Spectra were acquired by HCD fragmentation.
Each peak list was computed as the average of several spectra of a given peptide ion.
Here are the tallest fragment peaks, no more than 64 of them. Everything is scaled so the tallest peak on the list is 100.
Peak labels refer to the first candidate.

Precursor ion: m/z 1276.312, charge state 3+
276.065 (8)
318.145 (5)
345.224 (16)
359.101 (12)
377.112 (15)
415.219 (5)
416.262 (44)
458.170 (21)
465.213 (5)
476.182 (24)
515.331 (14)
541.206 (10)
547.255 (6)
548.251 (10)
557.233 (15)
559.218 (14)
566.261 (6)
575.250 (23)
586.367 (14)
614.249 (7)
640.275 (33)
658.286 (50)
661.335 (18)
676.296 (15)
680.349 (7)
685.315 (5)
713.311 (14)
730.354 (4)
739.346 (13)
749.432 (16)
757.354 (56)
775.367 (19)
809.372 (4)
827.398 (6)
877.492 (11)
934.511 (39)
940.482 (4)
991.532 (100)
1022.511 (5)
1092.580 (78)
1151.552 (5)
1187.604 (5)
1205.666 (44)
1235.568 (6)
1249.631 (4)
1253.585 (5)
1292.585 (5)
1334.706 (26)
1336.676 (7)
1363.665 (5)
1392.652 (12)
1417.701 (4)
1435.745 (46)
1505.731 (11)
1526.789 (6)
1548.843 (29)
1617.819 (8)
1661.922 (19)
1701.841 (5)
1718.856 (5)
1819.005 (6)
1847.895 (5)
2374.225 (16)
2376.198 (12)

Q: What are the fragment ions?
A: 345.224 = y3 +VAR; 416.262 = y4 +A; 515.331 = y5 +V; 586.367 = y6 +A; 749.432 = y7 +Y; 877.492 = y8 +Q; 934.511 = y9 +G; 991.532 = y10 +G; 1092.580 = y11 +T; 1205.666 = y12 +I; 1334.706 = y13 +E; 1435.745 = y14 +T; 1548.843 = y15 +L; 1661.922 = y16 +I; 2374.225 = y23; 1526.789 = y29(2+); 276.065 = b2 +C[+57.0215]D; 377.112 = b3 +T; 476.182 = b4 +V; 575.250 = b5 +V; 676.296 = b6 +T; 775.367 = b7 +V; 359.101 = b3-H2O; 458.170 = b4-H2O; 557.233 = b5-H2O; 658.286 = b6-H2O; 757.354 = b7-H2O; 547.255 = a5; 318.145 = internal-PGY; 415.219 = internal-DTVV; 465.213 = internal-PGYF; 566.261 = internal-PGYFT; 614.249 = internal-PENSEG

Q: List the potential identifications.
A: C[+57.0215]DTVVTVPGYFTLPENSEGVILTEITGGQYAVAVAR
Confidence in the match: 99%

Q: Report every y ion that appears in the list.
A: y3, y4, y5, y6, y7, y8, y9, y10, y11, y12, y13, y14, y15, y16, y23 and y29.

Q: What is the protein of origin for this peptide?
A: DNA gyrase inhibitor (sbmC, P33012), residues 65 to 100.

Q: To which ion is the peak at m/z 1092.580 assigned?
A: m/z 1092.580 is labelled y11, which refers to the last 11 residues (TGGQYAVAVAR), charge 1+.